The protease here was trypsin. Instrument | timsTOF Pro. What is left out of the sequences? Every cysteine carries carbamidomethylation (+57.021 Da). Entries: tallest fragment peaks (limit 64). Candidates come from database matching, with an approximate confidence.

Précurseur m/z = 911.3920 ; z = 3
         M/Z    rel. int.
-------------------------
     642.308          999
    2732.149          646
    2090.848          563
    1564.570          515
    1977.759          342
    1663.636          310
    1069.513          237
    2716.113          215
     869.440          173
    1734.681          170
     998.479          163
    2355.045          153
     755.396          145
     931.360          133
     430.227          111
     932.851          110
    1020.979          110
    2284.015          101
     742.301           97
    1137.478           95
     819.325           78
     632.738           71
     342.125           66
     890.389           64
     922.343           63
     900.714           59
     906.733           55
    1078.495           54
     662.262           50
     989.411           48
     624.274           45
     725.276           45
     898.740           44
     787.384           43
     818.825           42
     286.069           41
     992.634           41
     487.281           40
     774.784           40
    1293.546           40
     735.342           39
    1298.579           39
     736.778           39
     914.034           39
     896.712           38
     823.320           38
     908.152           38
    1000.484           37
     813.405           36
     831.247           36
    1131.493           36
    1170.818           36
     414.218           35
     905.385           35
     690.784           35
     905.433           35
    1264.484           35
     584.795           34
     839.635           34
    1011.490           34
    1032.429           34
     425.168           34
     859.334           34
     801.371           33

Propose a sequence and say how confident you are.
M(ox)DDAEDTKPEDWDVAENIPDPDAK
Estimated confidence: high, 99%

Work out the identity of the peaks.
y4 = 430.227 | y6 = 642.308 | y7 = 755.396 | y8 = 869.440 | y9 = 998.479 | y10 = 1069.513 | y11++ = 584.795 | y13++ = 735.342 | y20 = 2284.015 | y21 = 2355.045 | b8 = 922.343 | b12++ = 725.276 | b13 = 1564.570 | b14 = 1663.636 | b15 = 1734.681 | b17 = 1977.759 | b18 = 2090.848 | b14-H2O++ = 823.320 | b15-NH3++ = 859.334 | precursor-H2O+++ = 905.385 | precursor = 2732.149 | int. PDPD = 425.168 | int. PEDWDV = 742.301